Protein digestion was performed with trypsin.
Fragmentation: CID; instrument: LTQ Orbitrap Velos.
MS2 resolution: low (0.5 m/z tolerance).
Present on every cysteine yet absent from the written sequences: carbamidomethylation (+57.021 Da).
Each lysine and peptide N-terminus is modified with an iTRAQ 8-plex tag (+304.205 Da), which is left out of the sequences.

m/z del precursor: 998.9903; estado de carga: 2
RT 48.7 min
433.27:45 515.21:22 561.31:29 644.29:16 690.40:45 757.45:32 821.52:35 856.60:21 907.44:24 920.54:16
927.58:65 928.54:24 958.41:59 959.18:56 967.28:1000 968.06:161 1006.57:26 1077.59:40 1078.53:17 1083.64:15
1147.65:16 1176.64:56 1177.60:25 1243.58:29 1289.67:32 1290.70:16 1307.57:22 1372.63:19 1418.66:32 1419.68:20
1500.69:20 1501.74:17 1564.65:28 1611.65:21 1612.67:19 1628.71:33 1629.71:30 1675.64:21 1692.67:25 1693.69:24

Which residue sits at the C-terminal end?
That is arginine (R).

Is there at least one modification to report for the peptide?
Yes, namely oxidation on M12.

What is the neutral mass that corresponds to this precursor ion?
Multiplying (m/z − 1.00728) by 2 gives a neutral mass of 1995.966 Da.

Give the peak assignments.
ion	m/z
y6	821.52
y11	1307.57
y13	1564.65
b1	433.27
b2	561.31
b3	690.40
b5	907.44
b6	1006.57
b7	1077.59
b8	1176.64
b7 M+1	1078.53
b8 M+1	1177.60

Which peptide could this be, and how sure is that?
QQECGVAVLEQM[+15.9949]ER
Posterior probability: 99%
Runners-up: n/a

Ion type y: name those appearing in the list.
y6, y11 and y13.